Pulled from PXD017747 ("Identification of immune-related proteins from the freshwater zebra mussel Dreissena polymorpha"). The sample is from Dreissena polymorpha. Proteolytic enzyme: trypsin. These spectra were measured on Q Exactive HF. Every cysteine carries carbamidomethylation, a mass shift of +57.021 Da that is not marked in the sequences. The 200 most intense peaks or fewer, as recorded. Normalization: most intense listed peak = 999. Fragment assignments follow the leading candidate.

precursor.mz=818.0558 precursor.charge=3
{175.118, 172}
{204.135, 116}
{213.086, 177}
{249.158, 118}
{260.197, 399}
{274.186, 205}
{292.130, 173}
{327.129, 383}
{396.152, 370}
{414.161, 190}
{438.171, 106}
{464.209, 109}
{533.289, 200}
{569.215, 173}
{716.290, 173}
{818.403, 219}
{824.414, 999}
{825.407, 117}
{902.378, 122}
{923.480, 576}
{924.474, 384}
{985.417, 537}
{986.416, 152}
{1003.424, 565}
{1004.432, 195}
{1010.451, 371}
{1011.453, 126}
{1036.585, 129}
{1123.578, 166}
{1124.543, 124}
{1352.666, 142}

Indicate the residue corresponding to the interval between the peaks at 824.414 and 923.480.
Between the peaks lies a gap of 99.066, matching valine (V), for which the residue mass is 99.068.

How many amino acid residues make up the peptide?
Its length is 23 residues.

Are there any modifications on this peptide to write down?
None.

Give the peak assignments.
  260.197 y2 +LK
  533.289 y5 +SAD
  824.414 y7 +YQ
  923.480 y8 +V
  1036.585 y9 +L
  1123.578 y10 +S
  1352.666 y12 +DN
  825.407 y15++ +VTP
  438.171 b5
  569.215 b6 +M
  716.290 b7 +F
  902.378 b9 +SV
  1003.424 b10 +T
  985.417 b10-H2O
  213.086 internal PD
  292.130 internal YQ
  327.129 internal PDN
  414.161 internal PDNS
  986.416 b10-H2O isotope
  1004.432 b10 isotope

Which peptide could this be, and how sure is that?
GGGEHMFSVTPDNSLVYQSADLK (prob. 99%)

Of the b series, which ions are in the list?
b5, b6, b7, b9 and b10.

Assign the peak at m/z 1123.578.
m/z 1123.578: y10, the last 10 residues (SLVYQSADLK), charge 1+.